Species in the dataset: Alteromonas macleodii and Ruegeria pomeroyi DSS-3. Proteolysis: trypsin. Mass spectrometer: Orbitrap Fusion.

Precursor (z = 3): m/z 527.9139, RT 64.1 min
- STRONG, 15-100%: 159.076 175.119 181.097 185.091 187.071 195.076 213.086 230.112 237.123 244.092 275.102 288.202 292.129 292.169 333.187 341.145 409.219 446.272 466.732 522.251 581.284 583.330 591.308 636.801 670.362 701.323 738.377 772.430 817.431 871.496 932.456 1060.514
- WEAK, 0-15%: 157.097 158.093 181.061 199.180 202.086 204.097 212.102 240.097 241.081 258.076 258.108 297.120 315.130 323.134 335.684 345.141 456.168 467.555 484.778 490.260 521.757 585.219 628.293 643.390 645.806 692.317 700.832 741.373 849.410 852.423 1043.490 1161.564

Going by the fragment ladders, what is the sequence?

Given a precursor m/z of 527.9139 and a charge of 3+, the neutral mass equals 1580.720 Da.

y ions, from the C-terminus, starting at water plus a proton (19.018):
y1 175.119: +156.101 = R
y3 333.187: +158.068 = a gap that could be A + S, or G + T
y4 446.272: +113.085 = L/I
y5 583.330: +137.058 = H
y6 670.362: +87.032 = S
y7 817.431: +147.069 = F
y8 932.456: +115.025 = D
y9 1060.514: +128.058 = Q
y10 1161.564: +101.050 = T
Last y -> MH+ (whole peptide): 420.16 = an unresolved gap

The steps fix (420.16 Da)TQDFSHL(158.068 Da)R, where a mass stands for residues that they leave open. Read L as L or I.

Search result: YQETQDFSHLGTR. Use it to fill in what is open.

420.16 = YQE (calculated 420.164)
158.068 = GT (calculated 158.069)
Whole peptide: calculated 1580.722 Da, measured 1580.720.

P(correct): 0.99
Assigned peaks:
333.187,y3
670.362,y6
932.456,y8
446.272,y4
817.431,y7
583.330,y5
292.129,b2
175.119,y1
522.251,y9-NH3++
159.076,internal GT
275.102,b2-NH3
230.112,internal TQ
581.284,y10++
701.323,y12-NH3++
292.169,y5++
1060.514,y9
466.732,y8++
636.801,y11-H2O++
409.219,y7++
244.092,internal QD
345.141,internal TQD
521.757,y9-H2O++
212.102,internal TQ-H2O
335.684,y6++
645.806,y11++
1043.490,y9-NH3
1161.564,y10
158.093,y1-NH3
240.097,internal QE-H2O
700.832,y12-H2O++
258.108,internal QE